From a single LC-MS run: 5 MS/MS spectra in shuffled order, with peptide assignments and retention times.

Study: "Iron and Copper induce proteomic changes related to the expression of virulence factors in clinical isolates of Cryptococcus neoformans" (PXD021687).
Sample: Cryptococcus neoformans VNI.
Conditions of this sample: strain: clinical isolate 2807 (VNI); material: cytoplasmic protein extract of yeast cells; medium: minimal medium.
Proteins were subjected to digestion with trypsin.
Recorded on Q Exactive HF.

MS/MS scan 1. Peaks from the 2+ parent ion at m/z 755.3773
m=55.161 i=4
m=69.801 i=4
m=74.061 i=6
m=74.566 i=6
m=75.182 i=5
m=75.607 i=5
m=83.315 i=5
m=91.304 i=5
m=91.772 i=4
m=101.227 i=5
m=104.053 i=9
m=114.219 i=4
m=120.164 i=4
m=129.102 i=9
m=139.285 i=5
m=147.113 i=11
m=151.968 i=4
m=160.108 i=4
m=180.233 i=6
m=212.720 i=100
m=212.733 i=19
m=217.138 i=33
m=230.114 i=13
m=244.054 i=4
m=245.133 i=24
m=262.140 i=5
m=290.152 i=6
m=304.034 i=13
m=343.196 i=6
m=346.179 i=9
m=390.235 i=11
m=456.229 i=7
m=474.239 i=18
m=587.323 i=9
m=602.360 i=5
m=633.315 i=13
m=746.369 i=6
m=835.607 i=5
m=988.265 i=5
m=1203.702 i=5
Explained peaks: y1 +K (147.113), y2 +D (262.140), y3 +K (390.235), y11²⁺ (633.315), b2 +ML (245.133), b3 +T (346.179), b4 +Q (474.239), b5 +I (587.323), y1-H2O (129.102), b4-H2O (456.229), a2 (217.138), p-H2O²⁺ (746.369), int LTQ (343.196), immonium T (74.061), immonium M (104.053)
Possible identities:
1) MLTQITDTTDKDK - confident
Elution time: 39.9 minutes

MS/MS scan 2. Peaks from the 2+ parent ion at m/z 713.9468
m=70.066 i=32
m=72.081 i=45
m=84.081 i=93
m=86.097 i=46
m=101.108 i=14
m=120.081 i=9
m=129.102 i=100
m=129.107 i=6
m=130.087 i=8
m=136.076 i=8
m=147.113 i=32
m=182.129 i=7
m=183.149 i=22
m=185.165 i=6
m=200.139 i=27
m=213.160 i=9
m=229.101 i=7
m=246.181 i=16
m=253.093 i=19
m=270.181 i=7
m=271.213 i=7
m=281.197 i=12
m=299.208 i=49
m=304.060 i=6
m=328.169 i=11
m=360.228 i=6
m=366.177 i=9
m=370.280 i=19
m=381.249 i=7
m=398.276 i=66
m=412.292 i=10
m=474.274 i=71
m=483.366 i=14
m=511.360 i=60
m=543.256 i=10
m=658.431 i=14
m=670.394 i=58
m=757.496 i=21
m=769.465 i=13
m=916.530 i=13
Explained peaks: y1 +K (147.113), y2 +V (246.181), y4 +PM (474.274), y6 +PV (670.394), y7 +V (769.465), y8 +F (916.530), b2 +KA (200.139), b3 +V (299.208), b4 +V (398.276), b5 +I (511.360), b6 +F (658.431), b7 +V (757.496), y1-H2O (129.102), y1-NH3 (130.087), b2-H2O (182.129), b3-H2O (281.197), b4-NH3 (381.249), a1 (101.108), a3 (271.213), a4 (370.280), a5 (483.366), int VI-CO (185.165), int VI (213.160), int PM (229.101), int AVV (270.181), int VPM (328.169), int VIF (360.228), immonium P (70.066), immonium V (72.081), immonium K-NH3 (84.081), immonium L/I (86.097), immonium F (120.081)
Possible identities:
1) KAVVIFVPVPMVK - confident
Elution time: 94.9 minutes

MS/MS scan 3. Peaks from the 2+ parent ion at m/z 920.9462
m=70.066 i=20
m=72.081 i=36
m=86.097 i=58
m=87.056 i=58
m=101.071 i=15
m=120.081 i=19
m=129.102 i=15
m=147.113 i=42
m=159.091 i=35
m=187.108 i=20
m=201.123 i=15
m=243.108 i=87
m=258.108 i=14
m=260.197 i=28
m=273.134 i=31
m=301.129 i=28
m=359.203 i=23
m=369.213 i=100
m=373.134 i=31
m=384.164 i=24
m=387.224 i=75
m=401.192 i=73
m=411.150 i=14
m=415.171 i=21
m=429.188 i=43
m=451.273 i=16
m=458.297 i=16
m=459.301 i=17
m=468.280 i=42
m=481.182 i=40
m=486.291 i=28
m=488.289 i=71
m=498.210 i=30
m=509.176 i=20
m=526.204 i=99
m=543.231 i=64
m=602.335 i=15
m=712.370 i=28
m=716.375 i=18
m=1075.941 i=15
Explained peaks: y1 +K (147.113), y2 +L (260.197), y4 +PM (488.289), y5 +N (602.335), y6 +N (716.375), b3 +GAN (243.108), b4 +W (429.188), b5 +N (543.231), y1-H2O (129.102), b5-NH3 (526.204), a2 (101.071), a4 (401.192), int NW-CO (273.134), int NW (301.129), int NWN (415.171), immonium P (70.066), immonium L/I (86.097), immonium N (87.056), immonium W (159.091)
Possible identities:
1) GANWNPLDWANNPMLK - confident
Elution time: 128.7 minutes

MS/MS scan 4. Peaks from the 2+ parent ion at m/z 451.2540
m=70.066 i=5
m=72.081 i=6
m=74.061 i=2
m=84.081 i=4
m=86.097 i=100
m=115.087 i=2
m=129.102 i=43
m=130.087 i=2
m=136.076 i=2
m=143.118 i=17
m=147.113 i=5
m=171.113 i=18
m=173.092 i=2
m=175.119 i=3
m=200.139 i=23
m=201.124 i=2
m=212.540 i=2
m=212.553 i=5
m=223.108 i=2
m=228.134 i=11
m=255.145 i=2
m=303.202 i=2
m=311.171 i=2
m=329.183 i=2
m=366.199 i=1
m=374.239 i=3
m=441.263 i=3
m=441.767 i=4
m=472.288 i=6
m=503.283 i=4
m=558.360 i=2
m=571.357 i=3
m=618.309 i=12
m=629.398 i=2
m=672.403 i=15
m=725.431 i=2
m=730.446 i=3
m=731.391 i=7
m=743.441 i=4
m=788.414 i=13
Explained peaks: y1 +K (147.113), y3 +GV (303.202), y4 +A (374.239), y5 +E (503.283), y6 +D (618.309), y7 +L (731.391), y7²⁺ (366.199), y8 +G (788.414), b2 +LG (171.113), y1-H2O (129.102), y1-NH3 (130.087), a2 (143.118), int AGV (228.134), immonium V (72.081), immonium K-NH3 (84.081), immonium L/I (86.097)
Possible identities:
1) LGLDEAGVK - confident
Elution time: 50.0 minutes

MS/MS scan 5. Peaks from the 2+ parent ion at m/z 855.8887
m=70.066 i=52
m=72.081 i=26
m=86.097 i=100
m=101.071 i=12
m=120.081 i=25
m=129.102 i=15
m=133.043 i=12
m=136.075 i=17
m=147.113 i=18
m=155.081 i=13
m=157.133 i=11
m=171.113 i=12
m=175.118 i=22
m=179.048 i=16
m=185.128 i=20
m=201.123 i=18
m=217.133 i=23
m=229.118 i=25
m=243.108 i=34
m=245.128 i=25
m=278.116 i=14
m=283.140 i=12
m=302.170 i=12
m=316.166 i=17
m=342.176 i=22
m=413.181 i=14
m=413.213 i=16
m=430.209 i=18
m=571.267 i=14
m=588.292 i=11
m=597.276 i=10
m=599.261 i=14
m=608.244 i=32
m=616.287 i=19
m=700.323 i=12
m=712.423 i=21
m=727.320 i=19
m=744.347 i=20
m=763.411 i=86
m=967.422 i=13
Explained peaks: y1 +R (175.118), y5 (608.244), y8 +PYV (967.422), b2 +FP (245.128), b3 +A (316.166), b4 +N (430.209), b5 +W (616.287), b6 +Q (744.347), b4-NH3 (413.181), b5-NH3 (599.261), b6-NH3 (727.320), a2 (217.133), a5 (588.292), int PAN (283.140), int PANWQ (597.276), immonium P (70.066), immonium V (72.081), immonium Q (101.071), immonium F (120.081), immonium C(cam) (133.043), immonium Y (136.075)
Possible identities:
1) FPANWQPYVGEC(+57.02)SR - confident
Elution time: 84.3 minutes